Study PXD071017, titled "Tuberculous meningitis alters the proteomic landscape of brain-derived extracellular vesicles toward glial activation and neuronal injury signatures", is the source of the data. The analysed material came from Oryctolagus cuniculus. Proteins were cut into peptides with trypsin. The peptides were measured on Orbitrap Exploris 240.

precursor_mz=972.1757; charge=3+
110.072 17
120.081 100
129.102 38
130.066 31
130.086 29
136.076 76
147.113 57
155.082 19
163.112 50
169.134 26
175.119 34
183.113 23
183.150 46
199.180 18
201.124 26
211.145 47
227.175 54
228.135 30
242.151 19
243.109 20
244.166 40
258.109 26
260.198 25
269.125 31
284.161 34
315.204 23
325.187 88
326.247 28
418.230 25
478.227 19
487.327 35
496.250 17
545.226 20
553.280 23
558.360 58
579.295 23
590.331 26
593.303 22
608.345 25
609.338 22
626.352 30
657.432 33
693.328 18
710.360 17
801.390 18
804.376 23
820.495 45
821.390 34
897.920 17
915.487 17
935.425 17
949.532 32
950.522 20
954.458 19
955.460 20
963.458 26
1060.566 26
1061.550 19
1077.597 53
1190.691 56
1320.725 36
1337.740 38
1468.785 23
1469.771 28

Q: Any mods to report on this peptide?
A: The answer is no.

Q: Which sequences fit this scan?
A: ISTPLNPGNPVNNQMFIQEYVANLLK, probability 99%

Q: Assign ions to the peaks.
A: 147.113 y1, 260.198 y2, 487.327 y4, 244.166 y4^2, 558.360 y5, 657.432 y6, 820.495 y7, 949.532 y8, 1077.597 y9, 1190.691 y10, 1337.740 y11, 1468.785 y12, 201.124 b2, 626.352 b6, 129.102 y1-H2O, 130.086 y1-NH3, 1060.566 y9-NH3, 1320.725 y11-NH3, 183.113 b2-H2O, 284.161 b3-H2O, 608.345 b6-H2O, 155.082 int. PG, 183.150 int. PL-CO, 199.180 int. LL-CO, 211.145 int. PL, 227.175 int. LL, 228.135 int. LN, 242.151 int. IQ, 243.109 int. NQ, 258.109 int. QE, 269.125 int. NPG, 325.187 int. PLN, 593.303 int. PLNPGN, 120.081 immonium F, 136.076 immonium Y

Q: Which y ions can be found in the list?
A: y1, y2, y4, y5, y6, y7, y8, y9, y10, y11 and y12.

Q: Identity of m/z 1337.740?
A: mz=1337.740; ion=y11; description=the last 11 residues (FIQEYVANLLK), charge 1+